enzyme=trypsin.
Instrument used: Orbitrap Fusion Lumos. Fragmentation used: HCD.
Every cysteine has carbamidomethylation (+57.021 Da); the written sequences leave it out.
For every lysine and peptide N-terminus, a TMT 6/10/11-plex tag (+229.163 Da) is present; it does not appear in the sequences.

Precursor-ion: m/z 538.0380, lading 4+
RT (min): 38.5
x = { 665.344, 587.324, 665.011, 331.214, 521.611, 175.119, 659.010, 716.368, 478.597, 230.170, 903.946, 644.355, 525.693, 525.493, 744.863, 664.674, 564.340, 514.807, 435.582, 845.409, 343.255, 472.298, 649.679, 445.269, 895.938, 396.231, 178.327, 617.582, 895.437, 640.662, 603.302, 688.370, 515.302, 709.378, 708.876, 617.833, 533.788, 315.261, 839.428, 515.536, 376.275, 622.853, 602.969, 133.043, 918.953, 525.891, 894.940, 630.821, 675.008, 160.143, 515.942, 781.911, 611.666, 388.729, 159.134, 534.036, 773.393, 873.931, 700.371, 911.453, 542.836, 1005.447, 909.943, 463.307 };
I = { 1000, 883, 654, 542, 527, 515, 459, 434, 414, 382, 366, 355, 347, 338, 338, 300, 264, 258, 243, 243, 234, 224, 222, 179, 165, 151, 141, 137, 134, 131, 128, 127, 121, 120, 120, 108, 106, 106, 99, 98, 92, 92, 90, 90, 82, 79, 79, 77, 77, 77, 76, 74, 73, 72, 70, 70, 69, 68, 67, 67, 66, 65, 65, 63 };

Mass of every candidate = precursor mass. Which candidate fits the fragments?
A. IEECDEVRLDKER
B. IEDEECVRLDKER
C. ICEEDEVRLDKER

B

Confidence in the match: very high
Fragment assignments: 133.043 imm C(cam) | 175.119 y1 | 230.170 intact tag | 315.261 a1 | 331.214 y3++ | 343.255 b1 | 388.729 y4++ | 435.582 y8+++ | 445.269 y5++ | 472.298 b2 | 478.597 y9+++ | 514.807 y6-NH3++ | 521.611 y10+++ | 533.788 parent-NH3++++ | 534.036 parent-NH3++++ iso1 | 564.340 y7-NH3++ | 587.324 b3 | 602.969 y12+++ | 603.302 y12+++ iso1 | 644.355 y8-NH3++ | 659.010 b12+++ | 688.370 a4 | 708.876 y9-NH3++ | 709.378 y9-NH3++ iso1 | 716.368 b4 | 744.863 b10++ | 773.393 y10-NH3++ | 781.911 y10++ | 839.428 y11++ | 845.409 b5 | 894.940 y12-H2O++ | 895.437 y12-NH3++ | 895.938 y12-NH3++ iso1 | 903.946 y12++ | 1005.447 b6